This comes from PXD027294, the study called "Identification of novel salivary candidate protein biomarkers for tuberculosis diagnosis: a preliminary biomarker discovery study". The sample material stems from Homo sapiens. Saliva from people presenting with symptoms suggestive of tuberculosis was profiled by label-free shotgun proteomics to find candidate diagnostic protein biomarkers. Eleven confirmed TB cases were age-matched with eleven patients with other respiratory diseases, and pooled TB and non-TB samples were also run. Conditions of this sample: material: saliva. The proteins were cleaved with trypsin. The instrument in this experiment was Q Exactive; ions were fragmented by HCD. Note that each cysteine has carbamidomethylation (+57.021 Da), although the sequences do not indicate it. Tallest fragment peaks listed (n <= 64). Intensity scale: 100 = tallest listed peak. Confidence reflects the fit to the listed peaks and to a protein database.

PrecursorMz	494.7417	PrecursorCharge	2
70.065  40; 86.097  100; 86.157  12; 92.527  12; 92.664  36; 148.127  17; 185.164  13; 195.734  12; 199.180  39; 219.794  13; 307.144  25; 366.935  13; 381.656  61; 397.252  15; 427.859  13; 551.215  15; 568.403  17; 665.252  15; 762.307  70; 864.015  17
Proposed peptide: ILPNDECK
Assignment confidence: 99%
Modified residues: only the fixed ones; Molecular formula: C41H69N11O15S; Share of listed intensity explained: 66%; Cleavages seen: 4 of 7; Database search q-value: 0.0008; From protein: Kallikrein-1 (KLK1, P06870); Residues: 179-186; Taxon: Homo sapiens; Observed mass: 987.469 Da; Order taken from the database: D5-E6, C7-K8
Explained peaks: imm P = 70.065 | imm L/I = 86.097 | a2 = 199.180 | y2 = 307.144 | y6++ = 381.656 | y4 = 551.215 | y5 = 665.252 | y6 = 762.307